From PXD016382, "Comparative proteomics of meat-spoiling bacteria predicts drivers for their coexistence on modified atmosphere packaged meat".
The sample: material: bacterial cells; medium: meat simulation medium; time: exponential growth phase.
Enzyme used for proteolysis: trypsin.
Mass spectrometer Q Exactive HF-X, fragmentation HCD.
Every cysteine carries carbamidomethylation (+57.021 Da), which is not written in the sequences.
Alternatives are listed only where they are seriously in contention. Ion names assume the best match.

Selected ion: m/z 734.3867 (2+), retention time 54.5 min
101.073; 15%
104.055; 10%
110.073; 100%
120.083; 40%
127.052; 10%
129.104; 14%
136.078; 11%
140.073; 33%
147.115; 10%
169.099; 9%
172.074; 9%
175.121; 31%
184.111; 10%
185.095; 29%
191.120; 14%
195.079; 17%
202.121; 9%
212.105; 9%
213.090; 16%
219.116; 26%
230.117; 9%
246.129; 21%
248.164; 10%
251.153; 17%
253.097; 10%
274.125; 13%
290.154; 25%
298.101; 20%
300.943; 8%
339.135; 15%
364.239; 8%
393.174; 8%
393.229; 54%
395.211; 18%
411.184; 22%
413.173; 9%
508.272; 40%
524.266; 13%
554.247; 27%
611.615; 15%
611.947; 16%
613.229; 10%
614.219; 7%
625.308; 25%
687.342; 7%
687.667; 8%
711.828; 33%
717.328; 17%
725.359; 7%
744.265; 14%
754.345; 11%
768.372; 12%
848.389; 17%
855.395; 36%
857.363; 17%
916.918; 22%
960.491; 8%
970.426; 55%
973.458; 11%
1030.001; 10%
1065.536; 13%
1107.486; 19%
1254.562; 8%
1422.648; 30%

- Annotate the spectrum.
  [(147.115, "y1"), (248.164, "y2"), (1065.536, "y8"), (219.116, "b2"), (290.154, "b3"), (960.491, "b8"), (129.104, "y1-H2O"), (524.266, "y8-H2O 2+"), (191.120, "a2"), (110.073, "Imm-H"), (120.083, "Imm-F"), (136.078, "Imm-Y")]

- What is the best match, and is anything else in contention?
  FAALCFHLPYTK 0.99

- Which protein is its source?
  Hydroxymethylglutaryl-CoA synthase (RAK27_11100, A0AAW9K688, Carnobacterium maltaromaticum), residues 227 to 238.

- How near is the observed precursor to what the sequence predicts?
  The error is +14.2 ppm relative to the theoretical m/z of 734.3763.